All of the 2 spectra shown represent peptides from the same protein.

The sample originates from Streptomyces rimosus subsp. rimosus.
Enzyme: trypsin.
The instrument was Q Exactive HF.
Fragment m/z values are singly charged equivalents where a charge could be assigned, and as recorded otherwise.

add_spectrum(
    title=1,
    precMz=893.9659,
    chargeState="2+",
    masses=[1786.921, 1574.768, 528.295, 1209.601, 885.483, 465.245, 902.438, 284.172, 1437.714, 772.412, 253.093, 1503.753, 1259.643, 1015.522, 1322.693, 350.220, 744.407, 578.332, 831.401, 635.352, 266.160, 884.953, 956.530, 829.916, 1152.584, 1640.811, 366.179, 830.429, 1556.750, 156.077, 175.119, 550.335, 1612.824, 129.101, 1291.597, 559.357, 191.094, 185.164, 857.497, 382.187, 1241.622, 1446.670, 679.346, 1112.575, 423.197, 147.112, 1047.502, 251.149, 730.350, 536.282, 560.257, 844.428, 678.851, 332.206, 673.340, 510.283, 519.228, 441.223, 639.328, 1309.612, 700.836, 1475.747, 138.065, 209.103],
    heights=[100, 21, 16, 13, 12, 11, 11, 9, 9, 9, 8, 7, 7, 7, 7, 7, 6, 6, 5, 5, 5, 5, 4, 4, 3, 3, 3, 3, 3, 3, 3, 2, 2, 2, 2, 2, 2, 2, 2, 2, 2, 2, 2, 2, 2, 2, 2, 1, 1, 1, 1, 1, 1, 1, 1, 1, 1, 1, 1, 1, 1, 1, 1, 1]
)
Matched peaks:
147.11  y1 +K
284.17  y2 +H
528.30  y4 +PF
831.40  y7 +SSE
902.44  y8 +A
1015.52  y9 +I
1152.58  y10 +H
1209.60  y11 +G
1322.69  y12 +L
1437.71  y13 +D
1574.77  y14 +H
844.43  y15 2+ +L
350.22  b3 +VLH
465.25  b4 +D
578.33  b5 +L
635.35  b6 +G
772.41  b7 +H
885.48  b8 +I
956.53  b9 +A
1259.64  b12 +SSE
678.85  b13 2+ +P
1503.75  b14 +F
1640.81  b15 +H
129.10  y1-H2O
266.16  y2-H2O
510.28  y4-H2O
639.33  y5-H2O
1556.75  y14-H2O
332.21  b3-H2O
1112.58  b11-H2O
1241.62  b12-H2O
185.16  a2
550.34  a5
857.50  a8
1612.82  a15
884.95  precursor-H2O 2+
1786.92  precursor
251.15  internal LH
253.09  internal HD
366.18  internal LHD
382.19  internal PFH
423.20  internal HDLG
Top candidate: VLHDLGHIASSEPFHK (0.99)

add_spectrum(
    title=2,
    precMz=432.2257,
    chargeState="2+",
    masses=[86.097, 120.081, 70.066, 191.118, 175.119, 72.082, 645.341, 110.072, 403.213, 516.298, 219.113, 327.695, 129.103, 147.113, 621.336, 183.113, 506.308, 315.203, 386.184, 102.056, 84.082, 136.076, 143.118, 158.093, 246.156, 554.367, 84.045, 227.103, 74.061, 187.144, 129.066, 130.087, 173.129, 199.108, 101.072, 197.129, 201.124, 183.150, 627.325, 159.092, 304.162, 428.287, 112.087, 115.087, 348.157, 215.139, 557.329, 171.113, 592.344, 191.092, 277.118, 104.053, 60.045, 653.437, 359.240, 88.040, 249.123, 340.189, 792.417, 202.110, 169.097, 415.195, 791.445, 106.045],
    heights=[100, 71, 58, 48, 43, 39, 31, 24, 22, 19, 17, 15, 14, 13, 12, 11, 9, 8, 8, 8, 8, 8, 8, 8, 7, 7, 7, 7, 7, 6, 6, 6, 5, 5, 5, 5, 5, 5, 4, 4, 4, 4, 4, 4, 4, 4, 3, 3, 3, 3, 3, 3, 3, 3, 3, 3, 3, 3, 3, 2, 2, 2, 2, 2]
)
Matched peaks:
175.12  y1 +R
403.21  y3 +PM
516.30  y4 +L
645.34  y5 +E
219.11  b2 +AF
348.16  b3 +E
158.09  y1-NH3
386.18  y3-NH3
627.33  y5-H2O
191.12  a2
249.12  internal FE-CO
277.12  internal FE
340.19  internal ELP
70.07  Imm-P
84.05  Imm-E-H2O
86.10  Imm-L/I
102.06  Imm-E
104.05  Imm-M
112.09  Imm-R-NH3
120.08  Imm-F
Top candidate: AFELPMR (0.98)

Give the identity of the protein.
Leucine--tRNA ligase (leuS, A0ABY3Z6D1).

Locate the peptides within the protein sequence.
AFELPMR (441-447), VLHDLGHIASSEPFHK (673-688).

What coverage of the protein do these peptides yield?
The sequence coverage is 23 of 962 residues, equal to 2%.